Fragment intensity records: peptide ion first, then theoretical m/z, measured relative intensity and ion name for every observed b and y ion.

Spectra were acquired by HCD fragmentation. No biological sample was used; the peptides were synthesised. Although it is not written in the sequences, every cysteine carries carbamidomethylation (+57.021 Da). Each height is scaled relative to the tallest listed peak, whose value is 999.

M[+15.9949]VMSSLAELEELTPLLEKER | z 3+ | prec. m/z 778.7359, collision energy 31
175.119   50 <y1>; 247.111   430 <b2>; 304.162   40 <y2>; 378.152   320 <b3>; 432.257   80 <y3>; 442.764   200 <y7 2+>;
465.184   30 <b4>; 493.287   90 <y8 2+>; 549.830   10 <y9 2+>; 552.216   10 <b5>; 561.299   90 <y4>; 614.351   20 <y10 2+>;
665.300   30 <b6>; 674.383   90 <y5>; 678.872   50 <y11 2+>; 735.414   60 <y12 2+>; 736.337   40 <b7>; 787.467   40 <y6>;
799.935   70 <y13 2+>; 835.454   160 <y14 2+>; 865.379   100 <b8>; 884.520   999 <y7>; 891.996   70 <y15 2+>; 935.512   130 <y16 2+>;
978.463   30 <b9>; 979.028   230 <y17 2+>; 985.568   470 <y8>; 1044.548   350 <y18 2+>; 1094.083   40 <y19 2+>; 1098.652   230 <y9>;
1107.506   30 <b10>; 1227.694   220 <y10>; 1356.737   200 <y11>; 1469.821   70 <y12>; 1598.864   40 <y13>; 1669.901   10 <y14>

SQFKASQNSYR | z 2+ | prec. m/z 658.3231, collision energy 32
175.119   110 <y1>; 216.098   769 <b2>; 338.182   30 <y2>; 363.166   120 <b3>; 425.214   50 <y3>; 477.244   220 <y8 2+>;
491.261   20 <b4>; 539.257   90 <y4>; 550.778   340 <y9 2+>; 562.298   110 <b5>; 614.807   20 <y10 2+>; 649.330   90 <b6>;
667.316   90 <y5>; 754.348   559 <y6>; 777.389   10 <b7>; 825.385   999 <y7>; 953.480   420 <y8>; 1100.548   430 <y9>

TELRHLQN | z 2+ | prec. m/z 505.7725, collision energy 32
133.061   180 <y1>; 231.098   420 <b2>; 261.119   280 <y2>; 319.174   130 <b5 2+>; 375.716   330 <b6 2+>; 439.746   569 <b7 2+>;
455.249   140 <y7 2+>; 500.283   430 <b4>; 637.342   999 <b5>; 667.363   130 <y5>; 750.426   809 <b6>; 780.448   420 <y6>;
878.484   110 <b7>

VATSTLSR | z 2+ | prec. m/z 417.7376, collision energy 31
171.113   310 <b2>; 175.119   90 <y1>; 262.151   80 <y2>; 272.160   30 <b3>; 359.193   210 <b4>; 375.235   120 <y3>;
476.283   250 <y4>; 563.315   410 <y5>; 664.362   999 <y6>; 735.400   480 <y7>